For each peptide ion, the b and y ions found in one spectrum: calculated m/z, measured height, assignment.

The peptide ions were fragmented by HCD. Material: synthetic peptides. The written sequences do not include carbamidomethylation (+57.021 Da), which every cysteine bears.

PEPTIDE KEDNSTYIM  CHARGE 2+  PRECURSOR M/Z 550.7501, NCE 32
```text
#1 838.3577   100 (b7)
#2 150.0583   93 (y1)
#3 675.2944   38 (b6)
#4 263.1424   32 (y2)
#5 951.4418   21 (b8)
#6 574.2467   10 (b5)
#7 487.2147   5 (b4)
#8 373.1718   4 (b3)
#9 258.1448   3 (b2)
#10 338.1508   2 (b6++)
#11 426.2057   1 (y3)
```

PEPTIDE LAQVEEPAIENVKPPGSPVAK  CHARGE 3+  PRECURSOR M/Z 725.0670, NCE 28
```text
#1 752.4301   100 (y8)
#2 881.4727   46 (y17++)
#3 313.1870   39 (b3)
#4 931.0069   33 (y18++)
#5 816.9514   18 (y16++)
#6 185.1284   13 (b2)
#7 412.2554   8 (b4)
#8 808.4381   7 (b15++)
#9 880.5251   6 (y9)
#10 995.0362   5 (y19++)
#11 611.8431   5 (y12++)
#12 541.2980   5 (b5)
#13 668.3852   5 (y13++)
#14 670.3406   3 (b6)
#15 414.2711   3 (y4)
#16 218.1499   3 (y2)
#17 703.9037   3 (y14++)
#18 1222.6790   3 (y12)
#19 376.7187   3 (y8++)
#20 1030.5548   3 (y20++)
#21 147.1128   2 (y1)
#22 1093.6365   2 (y11)
#23 655.3774   2 (y7)
#24 547.3218   2 (y11++)
#25 440.7662   1 (y9++)
#26 1503.8529   1 (y15)
#27 979.5935   1 (y10)
#28 838.4305   1 (b8)
#29 1335.7631   1 (y13)
#30 767.3934   1 (b7)
#31 558.3246   1 (y6)
#32 501.3031   1 (y5)
#33 159.1128   1 (y3++)
```

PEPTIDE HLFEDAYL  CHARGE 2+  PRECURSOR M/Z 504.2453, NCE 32
```text
#1 132.1019   100 (y1)
#2 713.3253   94 (b6)
#3 642.2882   54 (b5)
#4 251.1503   46 (b2)
#5 295.1652   29 (y2)
#6 876.3887   13 (b7)
#7 527.2612   12 (b4)
#8 398.2187   12 (b3)
```

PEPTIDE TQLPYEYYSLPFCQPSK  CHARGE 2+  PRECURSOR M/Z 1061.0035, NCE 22
```text
#1 863.4080   100 (y7)
#2 889.9084   81 (y14++)
#3 230.1135   70 (b2)
#4 343.1976   57 (b3)
#5 946.4504   44 (y15++)
#6 1778.8094   34 (y14)
#7 331.1976   25 (y3)
#8 1063.5240   23 (y9)
#9 1226.5874   19 (y10)
#10 1258.5990   19 (b10)
#11 732.3563   15 (b6)
#12 976.4921   14 (y8)
#13 1389.6508   14 (y11)
#14 895.4196   13 (b7)
#15 1058.4829   10 (b8)
#16 619.2868   6 (y5)
#17 1145.5150   6 (b9)
#18 1518.6934   6 (y12)
#19 459.2562   6 (y4)
#20 603.3137   4 (b5)
#21 1891.8936   3 (y15)
#22 1681.7567   3 (y13)
#23 1790.8094   2 (b14)
#24 766.3552   2 (y6)
#25 440.2504   2 (b4)
#26 147.1128   1 (y1)
#27 234.1448   1 (y2)
#28 1662.7509   1 (b13)
#29 1010.4797   1 (y16++)
#30 759.8503   1 (y12++)
#31 841.3820   1 (y13++)
```

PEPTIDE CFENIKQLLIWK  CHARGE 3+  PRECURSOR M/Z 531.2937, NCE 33
```text
#1 333.1921   100 (y2)
#2 147.1128   77 (y1)
#3 642.8873   67 (y10++)
#4 716.4216   56 (y11++)
#5 800.5029   41 (y6)
#6 446.2762   40 (y3)
#7 559.3602   37 (y4)
#8 672.4443   34 (y5)
#9 308.1064   29 (b2)
#10 551.1918   27 (b4)
#11 664.2759   24 (b5)
#12 437.1489   20 (b3)
#13 464.8026   20 (y7++)
#14 928.5978   20 (y7)
#15 578.3661   20 (y9++)
#16 1146.5975   9 (b9)
#17 517.2604   8 (b8++)
#18 460.7184   8 (b7++)
#19 1033.5135   8 (b8)
#20 521.3446   7 (y8++)
#21 920.4294   7 (b7)
#22 792.3709   5 (b6)
#23 1155.7249   3 (y9)
#24 573.8024   3 (b9++)
#25 1041.6819   3 (y8)
#26 400.7551   2 (y6++)
#27 1259.6816   2 (b10)
#28 396.6891   2 (b6++)
#29 723.3841   2 (b11++)
```

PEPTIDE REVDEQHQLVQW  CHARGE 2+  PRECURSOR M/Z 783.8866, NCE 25
```text
#1 681.8417   100 (b11++)
#2 617.8124   56 (b10++)
#3 568.2782   42 (b9++)
#4 1234.6174   29 (b10)
#5 511.7361   28 (b8++)
#6 333.1557   22 (y2)
#7 894.4064   11 (b7)
#8 1135.5491   11 (b9)
#9 1022.4650   9 (b8)
#10 500.2463   8 (b4)
#11 757.3475   7 (b6)
#12 432.2242   5 (y3)
#13 629.2889   4 (b5)
#14 810.4257   4 (y6)
#15 545.3082   3 (y4)
#16 1067.5269   3 (y8)
#17 447.7068   2 (b7++)
#18 938.4843   1 (y7)
#19 205.0972   1 (y1)
#20 385.2194   1 (b3)
#21 1182.5538   1 (y9)
#22 286.1510   1 (b2)
#23 1362.6760   1 (b11)
#24 1410.6648   1 (y11)
```